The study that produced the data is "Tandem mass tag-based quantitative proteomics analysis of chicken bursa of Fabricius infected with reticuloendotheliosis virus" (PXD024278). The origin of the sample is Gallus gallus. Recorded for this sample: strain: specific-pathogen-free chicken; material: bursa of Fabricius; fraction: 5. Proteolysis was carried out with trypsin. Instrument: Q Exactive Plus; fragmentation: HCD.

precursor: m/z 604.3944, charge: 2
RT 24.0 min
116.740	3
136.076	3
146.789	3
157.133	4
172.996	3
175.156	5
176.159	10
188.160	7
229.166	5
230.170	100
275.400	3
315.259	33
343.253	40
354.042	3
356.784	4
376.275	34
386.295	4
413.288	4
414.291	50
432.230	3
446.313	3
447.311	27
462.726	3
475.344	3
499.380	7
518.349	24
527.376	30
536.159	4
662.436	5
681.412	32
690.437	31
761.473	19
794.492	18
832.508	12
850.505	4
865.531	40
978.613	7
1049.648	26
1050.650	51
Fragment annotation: immonium Y at 136.08 | whole tag at 230.17 | a(1) at 315.26 | b(1) at 343.25 | y(1) at 376.28 | a(2) at 386.30 | b(2) at 414.29 | y(2) at 447.31 | a(3) at 499.38 | y(3) at 518.35 | b(3) at 527.38 | y(4) at 681.41 | b(4) at 690.44 | b(5) at 761.47 | y(5) at 794.49 | b(6) at 832.51 | y(6) at 865.53
Ranking: {"[+229.1629]-IALYAAK[+229.1629]": "99%"}
Theoretical neutral mass: 1206.7742 Da
Matched intensity: 76%
Backbone bonds with an ion: 6 of 6
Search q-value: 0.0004
Precursor neutral mass: 1206.774 Da